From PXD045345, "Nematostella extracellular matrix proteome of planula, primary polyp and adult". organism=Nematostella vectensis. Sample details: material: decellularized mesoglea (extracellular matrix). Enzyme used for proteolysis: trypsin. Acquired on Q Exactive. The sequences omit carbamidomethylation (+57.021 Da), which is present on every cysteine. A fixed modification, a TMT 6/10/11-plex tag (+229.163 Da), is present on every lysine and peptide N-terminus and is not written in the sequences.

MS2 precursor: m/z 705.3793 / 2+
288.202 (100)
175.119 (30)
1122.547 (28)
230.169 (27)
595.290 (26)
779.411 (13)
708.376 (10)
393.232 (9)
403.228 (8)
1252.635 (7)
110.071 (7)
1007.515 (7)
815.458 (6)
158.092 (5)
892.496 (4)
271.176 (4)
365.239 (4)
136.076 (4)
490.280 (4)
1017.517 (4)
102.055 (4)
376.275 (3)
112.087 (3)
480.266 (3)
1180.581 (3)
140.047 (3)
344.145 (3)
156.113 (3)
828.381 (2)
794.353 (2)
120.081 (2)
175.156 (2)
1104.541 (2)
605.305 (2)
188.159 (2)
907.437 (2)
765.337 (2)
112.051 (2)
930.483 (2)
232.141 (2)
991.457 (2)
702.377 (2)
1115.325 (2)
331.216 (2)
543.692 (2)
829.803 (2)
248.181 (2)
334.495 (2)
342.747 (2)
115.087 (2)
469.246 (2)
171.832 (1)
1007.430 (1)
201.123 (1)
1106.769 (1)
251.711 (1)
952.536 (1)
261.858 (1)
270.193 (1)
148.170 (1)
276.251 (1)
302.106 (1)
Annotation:
175.119  y1
288.202  y2
403.228  y3
702.377  y6
815.458  y7
930.483  y8
1017.517  y9
393.232  b1
480.266  b2
595.290  b3
708.376  b4
779.411  b5
892.496  b6
1007.515  b7
1122.547  b8
158.092  y1-NH3
270.193  y2-H2O
271.176  y2-NH3
1104.541  b8-H2O
365.239  a1
344.145  int. IDD
112.087  imm. R-NH3
136.076  imm. Y
230.169  intact tag
Hits:
* YSDIAIDDIR	very strong, 99%
Mods: only the fixed ones; Formula: C59[13C]4H101N14[15N]O21; Mass error: +2.8 ppm; Matched intensity: 79%; From protein: MAM domain-containing protein (NEMVEDRAFT_v1g199073, A7RM00); Position in protein: 721-730; Taxon: Nematostella vectensis